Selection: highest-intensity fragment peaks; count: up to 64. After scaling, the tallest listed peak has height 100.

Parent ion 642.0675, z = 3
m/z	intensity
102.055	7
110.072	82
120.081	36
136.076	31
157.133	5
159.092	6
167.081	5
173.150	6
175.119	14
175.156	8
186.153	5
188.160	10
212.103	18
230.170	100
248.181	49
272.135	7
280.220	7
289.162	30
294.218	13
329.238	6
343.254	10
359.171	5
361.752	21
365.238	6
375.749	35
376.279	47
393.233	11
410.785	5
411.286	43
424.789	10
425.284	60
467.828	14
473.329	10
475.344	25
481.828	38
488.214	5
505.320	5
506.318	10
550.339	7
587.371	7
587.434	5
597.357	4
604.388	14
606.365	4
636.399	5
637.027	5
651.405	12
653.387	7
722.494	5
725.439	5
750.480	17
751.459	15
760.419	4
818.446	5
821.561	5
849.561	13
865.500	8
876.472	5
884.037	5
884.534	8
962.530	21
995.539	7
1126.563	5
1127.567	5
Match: [+229.1629]-K[+229.1629]YVLPNFEVK[+229.1629] [almost certain]
Modifications: a TMT 6/10/11-plex tag on the N-terminus, a TMT 6/10/11-plex tag on K1 and a TMT 6/10/11-plex tag on K10 | Formula: C84[13C]12H153N16[15N]3O21 | Mass error: +0.2 ppm | Intensity explained: 50% | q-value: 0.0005 | Stretches of unproven order: none
Ions assigned: 102.055 = Imm-E | 120.081 = Imm-F | 136.076 = Imm-Y | 230.170 = intact tag | 294.218 = b1 2+ | 359.171 = internal PNF | 375.749 = b2 2+ | 376.279 = y1 | 425.284 = b3 2+ | 475.344 = y2 | 481.828 = b4 2+ | 488.214 = internal PNFE | 587.371 = b6 2+ | 587.434 = b1 | 604.388 = y3 | 636.399 = prec-NH3 3+ | 722.494 = a2 | 725.439 = b8 2+ | 750.480 = b2 | 751.459 = y4 | 821.561 = a3 | 849.561 = b3 | 865.500 = y5

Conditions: Taxon: Bos taurus. Sample conditions: material: serum. Cleavage enzyme: trypsin. The instrument in this experiment was Q Exactive.